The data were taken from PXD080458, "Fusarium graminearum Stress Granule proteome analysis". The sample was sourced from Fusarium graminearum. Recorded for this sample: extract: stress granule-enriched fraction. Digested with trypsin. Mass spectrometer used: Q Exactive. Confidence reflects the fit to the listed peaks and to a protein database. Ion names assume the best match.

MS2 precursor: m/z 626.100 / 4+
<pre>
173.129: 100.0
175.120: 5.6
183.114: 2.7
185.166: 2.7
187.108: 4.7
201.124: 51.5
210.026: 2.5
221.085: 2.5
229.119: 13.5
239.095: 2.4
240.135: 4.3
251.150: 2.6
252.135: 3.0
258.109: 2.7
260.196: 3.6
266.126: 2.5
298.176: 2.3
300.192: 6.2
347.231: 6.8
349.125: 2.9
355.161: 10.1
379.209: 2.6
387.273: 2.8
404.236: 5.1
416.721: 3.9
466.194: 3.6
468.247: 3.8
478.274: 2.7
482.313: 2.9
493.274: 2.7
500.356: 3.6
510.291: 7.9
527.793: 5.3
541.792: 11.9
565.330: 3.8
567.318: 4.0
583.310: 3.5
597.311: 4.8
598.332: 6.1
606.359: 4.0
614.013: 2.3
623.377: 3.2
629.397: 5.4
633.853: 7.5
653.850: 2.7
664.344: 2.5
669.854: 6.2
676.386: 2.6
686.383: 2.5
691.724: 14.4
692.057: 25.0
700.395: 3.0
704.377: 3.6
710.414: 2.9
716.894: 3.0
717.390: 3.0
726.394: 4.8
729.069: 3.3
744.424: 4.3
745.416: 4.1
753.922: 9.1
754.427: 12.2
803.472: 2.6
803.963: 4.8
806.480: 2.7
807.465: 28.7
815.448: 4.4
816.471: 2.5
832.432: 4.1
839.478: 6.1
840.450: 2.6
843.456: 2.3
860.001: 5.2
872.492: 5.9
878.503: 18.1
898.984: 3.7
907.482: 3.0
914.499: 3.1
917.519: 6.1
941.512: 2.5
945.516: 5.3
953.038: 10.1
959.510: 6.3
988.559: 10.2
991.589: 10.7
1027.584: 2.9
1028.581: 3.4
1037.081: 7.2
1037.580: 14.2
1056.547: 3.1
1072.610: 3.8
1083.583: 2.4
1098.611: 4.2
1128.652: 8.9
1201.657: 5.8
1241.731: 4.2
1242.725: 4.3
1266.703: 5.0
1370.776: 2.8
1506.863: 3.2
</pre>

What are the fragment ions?
m/z 260.196: y2 +LK
m/z 347.231: y3 +S
m/z 510.291: y4 +Y
m/z 623.377: y5 +I
m/z 710.414: y6 +S
m/z 807.465: y7 +P
m/z 404.236: y7 2+
m/z 878.503: y8 +A
m/z 991.589: y9 +L
m/z 1128.652: y10 +H
m/z 1241.731: y11 +L
m/z 1506.863: y13 +HQ
m/z 753.922: y13 2+
m/z 803.472: y14 2+ +V
m/z 860.001: y15 2+ +L
m/z 917.519: y16 2+ +D
m/z 953.038: y17 2+ +A
m/z 988.559: y18 2+ +A
m/z 1037.081: y19 2+ +P
m/z 691.724: y19 3+
m/z 201.124: b2 +SI
m/z 300.192: b3 +V
m/z 493.274: y4-NH3
m/z 606.359: y5-NH3
m/z 676.386: y12-H2O 2+
m/z 745.416: y13-NH3 2+
m/z 1028.581: y19-NH3 2+
m/z 183.114: b2-H2O
m/z 173.129: a2
m/z 229.119: int(VE)
m/z 240.135: int(PAA)
m/z 251.150: int(LH)
m/z 258.109: int(AAD)
m/z 266.126: int(HQ)
m/z 298.176: int(PSI)
m/z 355.161: int(PAAD)
m/z 379.209: int(HQL)
m/z 468.247: int(PAADL)
m/z 567.318: int(PAADLV)
m/z 692.057: y19 3+ 13C
m/z 754.427: y13 2+ 13C
m/z 1037.580: y19 2+ 13C
m/z 1242.725: y11 13C

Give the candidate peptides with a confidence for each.
SIVEPAADLVHQLHLAPSIYSLK (near certain)

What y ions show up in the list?
y2, y3, y4, y5, y6, y7, y8, y9, y10, y11, y13, y14, y15, y16, y17, y18 and y19.

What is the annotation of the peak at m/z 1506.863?
For m/z 1506.863, the assignment is y13: the last 13 residues (HQLHLAPSIYSLK), charge 1+.

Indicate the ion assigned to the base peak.
At m/z 173.129 the ion is a2, which denotes the first 2 residues (SI), charge 1+, minus CO.

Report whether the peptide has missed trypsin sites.
There are none.